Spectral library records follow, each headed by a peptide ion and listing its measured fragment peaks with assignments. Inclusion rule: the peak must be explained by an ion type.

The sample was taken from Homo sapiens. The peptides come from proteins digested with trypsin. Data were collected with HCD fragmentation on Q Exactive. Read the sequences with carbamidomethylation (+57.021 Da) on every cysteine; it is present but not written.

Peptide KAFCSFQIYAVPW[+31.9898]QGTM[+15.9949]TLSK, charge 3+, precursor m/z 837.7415
183.113 7 b2-NH3
234.145 14 y2
235.108 6 int(SF)
316.128 24 int(PW[+31.9898])
435.202 9 b7++
444.188 8 int(PW[+31.9898]Q)
491.744 9 b8++
573.281 11 b9++
589.779 12 y10-H2O++
598.785 46 y10++
608.796 8 b10++
648.323 6 y11++
689.382 7 y7-CH4SO
696.360 6 y6
741.335 6 b6
753.383 20 y7
817.438 9 y8-CH4SO
863.424 6 y8-H2O
864.416 20 y8-NH3
869.397 25 b7
881.441 35 y8
965.449 8 b8-NH3
982.483 49 b8
1099.510 7 y9
1132.565 27 y10-CH4SO
1145.538 12 b9
1178.552 14 y10-H2O
1196.562 100 y10
1216.582 44 b10
1315.653 44 b11
How sure: good

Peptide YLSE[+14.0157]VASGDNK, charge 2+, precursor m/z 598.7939
201.124 3 int(LS)
203.103 6 int(SE[+14.0157]-CO)
213.087 2 int(SE[+14.0157]-H2O)
231.098 11 int(SE[+14.0157])
244.129 3 y2-NH3
249.160 77 a2
261.156 14 y2
277.155 21 b2
330.167 7 int(SE[+14.0157]V)
346.176 6 b3-H2O
364.187 5 b3
376.184 3 y3
401.202 3 int(SE[+14.0157]VA)
433.205 15 y4
489.235 4 b4-H2O
503.209 4 y5-NH3
520.237 23 y5
573.262 3 y6-H2O
574.253 3 y6-NH3
591.275 43 y6
690.342 28 y7
833.400 14 y8
902.417 4 y9-H2O
920.433 100 y9
1033.527 9 y10
How sure: good